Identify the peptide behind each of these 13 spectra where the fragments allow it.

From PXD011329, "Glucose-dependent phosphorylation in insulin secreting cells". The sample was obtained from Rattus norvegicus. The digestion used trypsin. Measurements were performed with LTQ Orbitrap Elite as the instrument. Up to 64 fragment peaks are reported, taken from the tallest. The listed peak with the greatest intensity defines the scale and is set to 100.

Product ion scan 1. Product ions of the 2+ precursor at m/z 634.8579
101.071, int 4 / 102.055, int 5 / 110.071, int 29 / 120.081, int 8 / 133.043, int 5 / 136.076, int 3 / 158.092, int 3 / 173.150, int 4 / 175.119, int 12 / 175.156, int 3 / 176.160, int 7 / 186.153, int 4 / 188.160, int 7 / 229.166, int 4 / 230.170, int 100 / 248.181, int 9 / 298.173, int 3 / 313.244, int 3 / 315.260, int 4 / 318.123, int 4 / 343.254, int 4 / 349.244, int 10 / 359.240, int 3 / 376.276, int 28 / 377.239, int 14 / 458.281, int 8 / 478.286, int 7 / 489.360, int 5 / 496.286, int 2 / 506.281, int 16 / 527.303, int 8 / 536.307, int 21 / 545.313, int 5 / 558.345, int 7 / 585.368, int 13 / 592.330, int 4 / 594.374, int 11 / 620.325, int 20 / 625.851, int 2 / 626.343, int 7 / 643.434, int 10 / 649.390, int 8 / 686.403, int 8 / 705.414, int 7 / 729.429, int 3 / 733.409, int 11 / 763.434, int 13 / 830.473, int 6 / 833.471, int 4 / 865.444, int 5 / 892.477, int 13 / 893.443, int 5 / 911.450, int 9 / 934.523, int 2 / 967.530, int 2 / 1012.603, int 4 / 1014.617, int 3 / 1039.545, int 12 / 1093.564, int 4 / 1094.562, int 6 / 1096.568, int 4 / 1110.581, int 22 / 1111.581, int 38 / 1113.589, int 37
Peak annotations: none
Proposed peptides: not identified

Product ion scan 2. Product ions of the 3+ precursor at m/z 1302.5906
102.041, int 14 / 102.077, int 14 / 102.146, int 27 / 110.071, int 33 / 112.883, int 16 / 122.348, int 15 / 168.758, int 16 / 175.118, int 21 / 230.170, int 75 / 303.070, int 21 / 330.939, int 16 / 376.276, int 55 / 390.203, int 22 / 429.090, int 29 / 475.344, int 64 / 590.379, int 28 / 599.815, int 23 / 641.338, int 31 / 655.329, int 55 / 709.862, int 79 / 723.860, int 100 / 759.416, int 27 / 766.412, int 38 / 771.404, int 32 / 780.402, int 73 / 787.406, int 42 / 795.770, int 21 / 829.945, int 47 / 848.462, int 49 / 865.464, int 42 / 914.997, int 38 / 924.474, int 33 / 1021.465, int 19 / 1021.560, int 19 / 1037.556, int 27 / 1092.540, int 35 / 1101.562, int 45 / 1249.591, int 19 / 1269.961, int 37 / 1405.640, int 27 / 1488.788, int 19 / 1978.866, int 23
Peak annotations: none
Proposed peptides: not identified

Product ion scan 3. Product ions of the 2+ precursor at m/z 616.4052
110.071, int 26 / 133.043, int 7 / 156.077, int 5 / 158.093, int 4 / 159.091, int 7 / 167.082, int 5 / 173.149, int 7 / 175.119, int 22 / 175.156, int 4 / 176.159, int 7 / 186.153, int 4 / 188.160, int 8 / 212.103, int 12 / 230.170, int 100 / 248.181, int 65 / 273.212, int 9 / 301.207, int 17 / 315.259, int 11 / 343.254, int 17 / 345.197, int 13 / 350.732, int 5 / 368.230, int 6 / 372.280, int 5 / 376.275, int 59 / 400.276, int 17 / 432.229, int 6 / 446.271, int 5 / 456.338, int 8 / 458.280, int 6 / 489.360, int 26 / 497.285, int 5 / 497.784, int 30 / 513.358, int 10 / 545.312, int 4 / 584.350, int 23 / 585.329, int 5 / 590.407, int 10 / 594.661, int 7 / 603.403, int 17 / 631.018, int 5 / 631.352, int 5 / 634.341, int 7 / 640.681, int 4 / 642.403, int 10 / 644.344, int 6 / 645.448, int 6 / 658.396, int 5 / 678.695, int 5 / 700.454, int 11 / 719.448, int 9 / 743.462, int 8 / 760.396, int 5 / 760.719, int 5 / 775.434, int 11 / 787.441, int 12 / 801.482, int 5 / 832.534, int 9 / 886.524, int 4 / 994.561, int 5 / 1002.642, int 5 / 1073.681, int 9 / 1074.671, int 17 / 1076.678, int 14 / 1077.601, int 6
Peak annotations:
- intact tag, 230.170
- a1, 273.212
- b1, 301.207
- a2, 372.280
- y1, 376.275
- b2, 400.276
- y2, 489.360
- b3, 513.358
- y3, 590.407
- b4, 642.403
- y4, 719.448
- y5, 832.534
Proposed peptides:
  [TMT6plex]-AVLETIK[TMT6plex] 0.85
Calculated mass: 1230.7953 Da
Matched intensity: 35%

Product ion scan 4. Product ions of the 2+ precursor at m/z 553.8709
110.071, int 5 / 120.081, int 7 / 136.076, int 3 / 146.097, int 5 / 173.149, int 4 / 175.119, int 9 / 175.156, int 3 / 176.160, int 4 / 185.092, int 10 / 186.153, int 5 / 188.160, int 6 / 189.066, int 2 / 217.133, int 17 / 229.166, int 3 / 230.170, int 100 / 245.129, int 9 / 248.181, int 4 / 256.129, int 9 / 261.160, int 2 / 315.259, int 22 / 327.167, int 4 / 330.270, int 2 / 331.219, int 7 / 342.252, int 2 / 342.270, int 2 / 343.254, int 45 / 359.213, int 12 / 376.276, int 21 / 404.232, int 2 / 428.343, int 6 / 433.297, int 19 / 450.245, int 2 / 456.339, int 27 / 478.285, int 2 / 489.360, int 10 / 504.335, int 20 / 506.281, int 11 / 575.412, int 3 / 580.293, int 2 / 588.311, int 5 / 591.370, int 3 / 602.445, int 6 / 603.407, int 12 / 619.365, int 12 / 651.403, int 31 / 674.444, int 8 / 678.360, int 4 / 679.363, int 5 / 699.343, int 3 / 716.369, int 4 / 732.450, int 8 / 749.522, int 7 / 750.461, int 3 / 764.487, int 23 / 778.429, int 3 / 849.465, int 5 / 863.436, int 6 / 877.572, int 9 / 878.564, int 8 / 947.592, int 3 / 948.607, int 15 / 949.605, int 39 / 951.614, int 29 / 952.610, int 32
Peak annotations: none
Proposed peptides: no confident match

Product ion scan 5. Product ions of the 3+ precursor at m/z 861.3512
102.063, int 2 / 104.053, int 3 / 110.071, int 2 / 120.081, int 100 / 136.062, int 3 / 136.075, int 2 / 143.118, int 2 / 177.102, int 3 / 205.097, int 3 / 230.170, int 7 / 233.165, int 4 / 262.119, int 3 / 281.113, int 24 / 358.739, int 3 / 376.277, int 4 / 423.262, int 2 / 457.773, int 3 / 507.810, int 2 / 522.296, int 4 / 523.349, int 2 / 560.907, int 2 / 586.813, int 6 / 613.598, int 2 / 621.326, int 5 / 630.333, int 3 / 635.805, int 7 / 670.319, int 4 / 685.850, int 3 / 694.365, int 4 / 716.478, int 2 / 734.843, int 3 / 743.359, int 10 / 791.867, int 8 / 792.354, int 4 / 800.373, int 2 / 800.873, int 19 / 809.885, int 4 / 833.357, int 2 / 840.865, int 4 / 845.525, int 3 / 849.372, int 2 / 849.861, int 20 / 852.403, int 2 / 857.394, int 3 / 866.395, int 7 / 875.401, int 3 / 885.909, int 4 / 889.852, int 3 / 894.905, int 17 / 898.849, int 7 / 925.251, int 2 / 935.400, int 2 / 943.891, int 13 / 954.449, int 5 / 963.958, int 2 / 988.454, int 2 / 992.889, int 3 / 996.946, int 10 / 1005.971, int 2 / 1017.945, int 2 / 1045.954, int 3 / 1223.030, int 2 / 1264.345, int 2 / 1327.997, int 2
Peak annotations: none
Proposed peptides: not identified

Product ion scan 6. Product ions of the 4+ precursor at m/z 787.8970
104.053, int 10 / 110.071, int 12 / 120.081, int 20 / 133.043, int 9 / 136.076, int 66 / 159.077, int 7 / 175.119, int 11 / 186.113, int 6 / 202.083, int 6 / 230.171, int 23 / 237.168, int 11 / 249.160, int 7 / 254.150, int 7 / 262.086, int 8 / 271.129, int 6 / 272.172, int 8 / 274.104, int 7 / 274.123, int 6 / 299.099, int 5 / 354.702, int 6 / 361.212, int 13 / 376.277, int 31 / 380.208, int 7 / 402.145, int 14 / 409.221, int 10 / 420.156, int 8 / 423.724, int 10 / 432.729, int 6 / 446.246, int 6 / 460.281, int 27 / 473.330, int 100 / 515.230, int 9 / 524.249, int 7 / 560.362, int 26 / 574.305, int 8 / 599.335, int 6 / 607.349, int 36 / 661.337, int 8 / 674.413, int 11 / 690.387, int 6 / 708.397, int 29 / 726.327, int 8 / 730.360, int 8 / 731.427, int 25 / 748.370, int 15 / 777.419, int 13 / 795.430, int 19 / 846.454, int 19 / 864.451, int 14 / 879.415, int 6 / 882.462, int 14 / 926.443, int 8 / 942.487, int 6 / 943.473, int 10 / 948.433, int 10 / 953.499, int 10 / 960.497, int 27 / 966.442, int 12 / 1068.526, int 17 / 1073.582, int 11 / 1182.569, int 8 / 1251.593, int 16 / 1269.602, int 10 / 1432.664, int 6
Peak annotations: none
Proposed peptides: none found

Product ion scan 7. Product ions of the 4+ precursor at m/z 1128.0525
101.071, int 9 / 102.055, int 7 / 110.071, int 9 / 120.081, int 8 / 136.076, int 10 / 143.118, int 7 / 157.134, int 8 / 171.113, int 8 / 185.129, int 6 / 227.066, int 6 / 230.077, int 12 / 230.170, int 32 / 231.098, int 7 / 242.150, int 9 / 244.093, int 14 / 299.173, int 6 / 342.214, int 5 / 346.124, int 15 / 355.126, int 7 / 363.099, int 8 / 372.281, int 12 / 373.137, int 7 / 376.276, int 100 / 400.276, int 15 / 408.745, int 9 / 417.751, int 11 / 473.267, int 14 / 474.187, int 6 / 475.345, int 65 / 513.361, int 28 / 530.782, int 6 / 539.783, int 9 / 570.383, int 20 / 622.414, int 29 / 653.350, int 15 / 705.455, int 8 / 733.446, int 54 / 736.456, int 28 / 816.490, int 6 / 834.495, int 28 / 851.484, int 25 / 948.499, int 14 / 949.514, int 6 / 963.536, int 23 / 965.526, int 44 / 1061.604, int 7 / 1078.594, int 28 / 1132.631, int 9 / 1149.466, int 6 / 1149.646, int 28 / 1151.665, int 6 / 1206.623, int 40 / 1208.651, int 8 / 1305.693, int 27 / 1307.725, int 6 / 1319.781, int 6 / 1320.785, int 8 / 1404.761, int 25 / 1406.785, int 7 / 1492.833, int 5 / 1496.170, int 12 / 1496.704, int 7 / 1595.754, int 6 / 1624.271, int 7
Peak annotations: none
Proposed peptides: none found

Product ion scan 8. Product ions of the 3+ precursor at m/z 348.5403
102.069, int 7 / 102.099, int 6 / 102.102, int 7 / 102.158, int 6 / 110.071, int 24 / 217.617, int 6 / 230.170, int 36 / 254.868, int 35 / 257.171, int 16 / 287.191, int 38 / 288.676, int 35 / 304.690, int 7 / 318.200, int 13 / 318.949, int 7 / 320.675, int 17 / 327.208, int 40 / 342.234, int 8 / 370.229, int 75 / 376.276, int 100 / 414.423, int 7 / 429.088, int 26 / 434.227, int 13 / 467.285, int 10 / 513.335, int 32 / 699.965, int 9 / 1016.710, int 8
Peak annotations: none
Proposed peptides: unknown

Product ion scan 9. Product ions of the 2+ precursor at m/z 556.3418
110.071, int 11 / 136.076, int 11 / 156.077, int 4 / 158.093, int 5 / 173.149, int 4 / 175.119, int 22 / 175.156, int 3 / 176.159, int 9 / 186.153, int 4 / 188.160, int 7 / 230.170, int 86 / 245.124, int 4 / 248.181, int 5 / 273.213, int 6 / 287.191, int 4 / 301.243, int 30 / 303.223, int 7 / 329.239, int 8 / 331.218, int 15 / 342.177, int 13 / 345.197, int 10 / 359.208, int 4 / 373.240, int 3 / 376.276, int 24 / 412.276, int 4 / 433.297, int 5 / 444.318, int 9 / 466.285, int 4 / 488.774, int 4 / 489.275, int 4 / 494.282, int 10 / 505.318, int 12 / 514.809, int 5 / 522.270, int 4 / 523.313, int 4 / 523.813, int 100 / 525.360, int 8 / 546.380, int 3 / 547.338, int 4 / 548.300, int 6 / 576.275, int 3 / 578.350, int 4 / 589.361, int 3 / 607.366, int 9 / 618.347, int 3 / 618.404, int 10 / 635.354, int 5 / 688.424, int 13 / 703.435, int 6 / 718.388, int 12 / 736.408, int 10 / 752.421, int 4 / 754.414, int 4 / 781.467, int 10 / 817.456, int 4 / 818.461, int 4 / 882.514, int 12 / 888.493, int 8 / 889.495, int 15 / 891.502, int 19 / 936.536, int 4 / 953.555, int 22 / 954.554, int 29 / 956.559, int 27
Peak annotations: none
Proposed peptides: no confident match

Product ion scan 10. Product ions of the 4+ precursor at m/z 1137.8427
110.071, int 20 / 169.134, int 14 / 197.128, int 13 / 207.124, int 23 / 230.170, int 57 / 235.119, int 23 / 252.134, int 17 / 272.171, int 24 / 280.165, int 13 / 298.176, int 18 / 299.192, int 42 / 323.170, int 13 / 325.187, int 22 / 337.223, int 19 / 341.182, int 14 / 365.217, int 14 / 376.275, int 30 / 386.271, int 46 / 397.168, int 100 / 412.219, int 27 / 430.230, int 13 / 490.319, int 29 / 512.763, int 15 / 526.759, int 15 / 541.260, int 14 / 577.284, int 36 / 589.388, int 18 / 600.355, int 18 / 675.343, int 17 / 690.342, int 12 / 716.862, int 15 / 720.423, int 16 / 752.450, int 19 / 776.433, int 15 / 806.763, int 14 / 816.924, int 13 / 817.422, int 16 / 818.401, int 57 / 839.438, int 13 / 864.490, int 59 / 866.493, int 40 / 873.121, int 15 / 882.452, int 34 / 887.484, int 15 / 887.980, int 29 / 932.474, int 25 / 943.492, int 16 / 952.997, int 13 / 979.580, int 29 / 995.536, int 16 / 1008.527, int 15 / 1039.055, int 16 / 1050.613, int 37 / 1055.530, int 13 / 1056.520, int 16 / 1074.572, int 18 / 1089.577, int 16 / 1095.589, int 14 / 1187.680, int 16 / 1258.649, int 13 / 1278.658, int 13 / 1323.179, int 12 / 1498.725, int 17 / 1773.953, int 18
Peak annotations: none
Proposed peptides: no reliable match

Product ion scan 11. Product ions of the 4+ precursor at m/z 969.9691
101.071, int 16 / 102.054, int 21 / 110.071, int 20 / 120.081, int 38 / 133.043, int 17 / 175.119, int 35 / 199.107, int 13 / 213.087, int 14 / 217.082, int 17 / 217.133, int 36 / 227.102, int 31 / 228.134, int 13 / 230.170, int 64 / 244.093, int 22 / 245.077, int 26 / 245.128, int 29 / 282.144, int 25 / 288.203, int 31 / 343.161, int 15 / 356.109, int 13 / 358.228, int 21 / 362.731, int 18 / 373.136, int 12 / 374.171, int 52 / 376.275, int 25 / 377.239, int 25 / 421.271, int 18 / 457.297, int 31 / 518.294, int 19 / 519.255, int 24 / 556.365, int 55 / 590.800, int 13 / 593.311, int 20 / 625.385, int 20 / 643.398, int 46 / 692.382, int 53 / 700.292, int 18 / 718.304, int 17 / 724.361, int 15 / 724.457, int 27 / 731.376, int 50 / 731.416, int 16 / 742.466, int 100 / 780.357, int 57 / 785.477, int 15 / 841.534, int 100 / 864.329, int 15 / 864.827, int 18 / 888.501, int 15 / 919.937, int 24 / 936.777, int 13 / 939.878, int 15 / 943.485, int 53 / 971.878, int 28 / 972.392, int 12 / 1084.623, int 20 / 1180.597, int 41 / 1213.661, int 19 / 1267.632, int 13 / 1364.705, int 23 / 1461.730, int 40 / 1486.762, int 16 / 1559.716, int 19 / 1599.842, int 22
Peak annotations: none
Proposed peptides: unidentified

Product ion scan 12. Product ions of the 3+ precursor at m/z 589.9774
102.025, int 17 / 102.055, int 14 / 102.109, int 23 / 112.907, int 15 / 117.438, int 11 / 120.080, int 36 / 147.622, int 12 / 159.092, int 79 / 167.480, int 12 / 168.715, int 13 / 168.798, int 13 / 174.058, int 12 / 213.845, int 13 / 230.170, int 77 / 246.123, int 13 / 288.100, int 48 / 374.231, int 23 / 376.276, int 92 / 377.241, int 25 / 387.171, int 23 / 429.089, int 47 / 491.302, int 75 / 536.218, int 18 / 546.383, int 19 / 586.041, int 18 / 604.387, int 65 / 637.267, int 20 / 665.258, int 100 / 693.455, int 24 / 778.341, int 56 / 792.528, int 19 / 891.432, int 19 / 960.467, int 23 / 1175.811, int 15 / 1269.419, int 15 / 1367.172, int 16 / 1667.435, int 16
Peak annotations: none
Proposed peptides: no confident match

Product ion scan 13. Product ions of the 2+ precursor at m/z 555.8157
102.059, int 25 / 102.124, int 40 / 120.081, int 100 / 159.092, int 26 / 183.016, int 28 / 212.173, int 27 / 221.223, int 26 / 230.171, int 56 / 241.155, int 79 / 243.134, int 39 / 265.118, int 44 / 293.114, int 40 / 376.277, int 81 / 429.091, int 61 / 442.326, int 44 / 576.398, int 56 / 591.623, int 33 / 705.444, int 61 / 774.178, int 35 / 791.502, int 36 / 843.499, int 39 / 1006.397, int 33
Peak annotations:
- intact tag, 230.171
- y1, 376.277
- y4, 705.444
Proposed peptides:
  [Acetyl]-TYVSEIK[TMT6plex] 0.50